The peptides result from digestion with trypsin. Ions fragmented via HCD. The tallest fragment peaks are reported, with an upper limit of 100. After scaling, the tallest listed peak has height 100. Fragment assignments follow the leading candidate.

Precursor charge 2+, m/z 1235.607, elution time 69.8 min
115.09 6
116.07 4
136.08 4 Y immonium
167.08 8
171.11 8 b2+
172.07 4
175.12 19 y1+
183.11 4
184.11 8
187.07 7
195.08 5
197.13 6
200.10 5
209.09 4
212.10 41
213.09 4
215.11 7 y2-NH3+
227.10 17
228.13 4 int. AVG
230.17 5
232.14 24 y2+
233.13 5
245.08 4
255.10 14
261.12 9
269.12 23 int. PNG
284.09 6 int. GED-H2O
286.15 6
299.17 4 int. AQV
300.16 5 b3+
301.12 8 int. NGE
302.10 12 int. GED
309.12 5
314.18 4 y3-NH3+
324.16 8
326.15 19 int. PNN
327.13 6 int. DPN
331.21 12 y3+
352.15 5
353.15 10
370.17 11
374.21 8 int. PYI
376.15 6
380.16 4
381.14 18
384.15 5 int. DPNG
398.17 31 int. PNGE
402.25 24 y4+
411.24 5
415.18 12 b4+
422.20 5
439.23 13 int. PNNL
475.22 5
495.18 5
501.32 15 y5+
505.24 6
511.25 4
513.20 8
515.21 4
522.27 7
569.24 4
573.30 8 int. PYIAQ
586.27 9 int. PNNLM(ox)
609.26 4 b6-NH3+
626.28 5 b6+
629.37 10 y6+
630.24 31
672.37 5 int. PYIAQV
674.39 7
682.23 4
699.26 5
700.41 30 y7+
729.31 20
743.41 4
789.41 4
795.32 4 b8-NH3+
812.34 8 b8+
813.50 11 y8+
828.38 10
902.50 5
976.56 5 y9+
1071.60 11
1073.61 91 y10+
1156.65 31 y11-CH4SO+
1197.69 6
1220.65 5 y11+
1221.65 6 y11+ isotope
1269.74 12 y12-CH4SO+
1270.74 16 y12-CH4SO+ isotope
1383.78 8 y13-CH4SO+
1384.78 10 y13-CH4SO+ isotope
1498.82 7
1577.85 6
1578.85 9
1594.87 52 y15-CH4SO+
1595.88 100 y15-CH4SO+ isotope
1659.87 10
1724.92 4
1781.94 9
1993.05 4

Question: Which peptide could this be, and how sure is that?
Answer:
1) IGEDPNGEPNNLM(ox)PYIAQVAVGR, 99%

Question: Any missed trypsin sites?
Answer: No missed cleavages.

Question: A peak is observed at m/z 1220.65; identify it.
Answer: The annotation at m/z 1220.65 is y11+, which stands for the last 11 residues (MPYIAQVAVGR), charge 1+.

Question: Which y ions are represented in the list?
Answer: y1, y2, y3, y4, y5, y6, y7, y8, y9, y10 and y11.

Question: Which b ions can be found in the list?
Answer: b2, b3, b4, b6 and b8.